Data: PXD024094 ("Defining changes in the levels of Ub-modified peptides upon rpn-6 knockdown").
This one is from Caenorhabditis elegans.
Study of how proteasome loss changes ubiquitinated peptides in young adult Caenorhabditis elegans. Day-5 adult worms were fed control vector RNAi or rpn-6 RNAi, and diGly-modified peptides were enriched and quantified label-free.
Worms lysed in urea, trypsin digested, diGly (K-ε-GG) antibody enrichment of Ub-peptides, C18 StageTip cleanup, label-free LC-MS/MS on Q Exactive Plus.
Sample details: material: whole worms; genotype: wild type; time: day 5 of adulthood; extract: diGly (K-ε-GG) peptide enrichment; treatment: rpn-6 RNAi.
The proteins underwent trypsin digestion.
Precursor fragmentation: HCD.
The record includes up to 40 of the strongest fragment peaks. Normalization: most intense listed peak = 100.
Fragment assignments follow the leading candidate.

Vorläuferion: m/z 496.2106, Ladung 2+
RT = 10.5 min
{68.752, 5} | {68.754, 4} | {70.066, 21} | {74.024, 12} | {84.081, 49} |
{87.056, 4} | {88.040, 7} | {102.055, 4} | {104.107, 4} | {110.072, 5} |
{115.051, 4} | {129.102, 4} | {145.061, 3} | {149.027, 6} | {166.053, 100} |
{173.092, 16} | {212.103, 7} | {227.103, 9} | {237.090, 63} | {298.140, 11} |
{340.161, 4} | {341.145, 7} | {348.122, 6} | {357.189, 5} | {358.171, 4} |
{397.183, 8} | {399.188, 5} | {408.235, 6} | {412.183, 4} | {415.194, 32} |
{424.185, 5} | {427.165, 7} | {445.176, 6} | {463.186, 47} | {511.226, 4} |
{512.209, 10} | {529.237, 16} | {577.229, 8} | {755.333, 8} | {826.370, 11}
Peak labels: y1 +M(ox) (166.05), y2 +A (237.09), y4 +PE (463.19), y5 +N (577.23), b3 +DGK(gg) (415.19), b4 +N (529.24), b6 +PE (755.33), b7 +A (826.37), y2-CH4SO (173.09), y3-H2O (348.12), y4-CH4SO (399.19), y4-H2O (445.18), b3-H2O (397.18), b4-H2O (511.23), b4-NH3 (512.21), a1 (88.04), a2 (145.06), NP internal (212.10), PE internal (227.10), PEA internal (298.14), NPE internal (341.15), K(gg)N internal (357.19), NPEA internal (412.18), imm. P (70.07), imm. N (87.06), imm. E (102.06)
Match: DGK(gg)NPEAM(ox), 98%
Elemental formula: C38H62N12O17S; Bond coverage: 4 of 7; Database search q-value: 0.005; Taxon: Caenorhabditis elegans; Cleavage: one end was not made by the enzyme; Order not shown by the fragments: D1-K3, P5-E6